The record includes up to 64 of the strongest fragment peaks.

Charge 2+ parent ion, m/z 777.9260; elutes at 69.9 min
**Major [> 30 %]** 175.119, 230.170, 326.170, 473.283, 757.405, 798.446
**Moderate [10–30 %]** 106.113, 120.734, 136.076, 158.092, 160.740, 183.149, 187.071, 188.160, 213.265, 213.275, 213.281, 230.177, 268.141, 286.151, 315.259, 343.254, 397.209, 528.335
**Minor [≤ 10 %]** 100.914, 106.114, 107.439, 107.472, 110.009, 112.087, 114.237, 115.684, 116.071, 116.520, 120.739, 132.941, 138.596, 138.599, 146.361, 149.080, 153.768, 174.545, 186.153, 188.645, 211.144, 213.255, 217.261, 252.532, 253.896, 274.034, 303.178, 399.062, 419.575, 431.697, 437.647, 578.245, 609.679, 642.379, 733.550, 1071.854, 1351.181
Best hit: [TMT6plex]-IGQNDPLDAVQR
Reliability: 99%
Chemical formula: C63[13C]4H112N19[15N]O22
Monoisotopic mass: 1553.8365 Da
Precursor mass error: +0.6 ppm
Explained intensity: 52%
Cleavages seen: 7 of 11
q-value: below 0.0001
Source protein: RE61424p (Dmel\CG1888, Q7JWH6)
Residues: 254-265
Organism: Drosophila melanogaster
Observed mass: 1553.837 Da
Assigned peaks: tag ion at 230.170; y4 at 473.283; y1 at 175.119; y7 at 798.446; DPL internal at 326.170; b5 at 757.405; PLDA internal at 397.209; a1 at 315.259; b1 at 343.254; b3 at 528.335; y2-17 at 286.151; y1-17 at 158.092; b4 at 642.379; imm(R-17) at 112.087; y2 at 303.178

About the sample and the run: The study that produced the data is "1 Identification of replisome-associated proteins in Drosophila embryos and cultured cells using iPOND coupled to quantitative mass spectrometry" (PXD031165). organism=Drosophila melanogaster. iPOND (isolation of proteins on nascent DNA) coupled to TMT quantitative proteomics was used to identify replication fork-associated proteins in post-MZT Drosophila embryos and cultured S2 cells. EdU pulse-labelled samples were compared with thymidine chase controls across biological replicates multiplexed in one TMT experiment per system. Digest: trypsin. The method of fragmentation was HCD.